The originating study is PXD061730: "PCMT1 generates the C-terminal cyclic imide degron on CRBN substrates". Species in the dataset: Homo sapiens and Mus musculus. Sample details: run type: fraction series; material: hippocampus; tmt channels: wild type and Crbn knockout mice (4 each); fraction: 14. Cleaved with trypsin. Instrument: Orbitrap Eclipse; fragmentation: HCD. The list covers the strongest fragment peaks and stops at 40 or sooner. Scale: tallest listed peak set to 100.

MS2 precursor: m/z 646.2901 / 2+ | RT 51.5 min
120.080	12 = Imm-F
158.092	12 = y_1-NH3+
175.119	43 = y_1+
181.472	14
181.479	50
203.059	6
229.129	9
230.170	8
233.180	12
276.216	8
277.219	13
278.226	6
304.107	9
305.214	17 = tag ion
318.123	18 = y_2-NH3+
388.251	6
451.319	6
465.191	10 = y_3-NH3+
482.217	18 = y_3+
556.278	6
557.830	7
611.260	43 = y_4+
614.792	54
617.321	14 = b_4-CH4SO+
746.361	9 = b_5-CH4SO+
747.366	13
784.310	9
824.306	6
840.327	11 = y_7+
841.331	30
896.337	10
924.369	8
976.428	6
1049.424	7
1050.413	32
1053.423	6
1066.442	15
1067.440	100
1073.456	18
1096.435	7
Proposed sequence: (+304.21)-M(+15.99)GGDEFC(+57.02)R (0.99)
Precursor mass error: -0.1 ppm
Backbone bonds with an ion: 4 of 7
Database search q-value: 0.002
Measured neutral mass: 1290.566 Da
Residues whose order the peaks leave open: G2-D4, F6-C7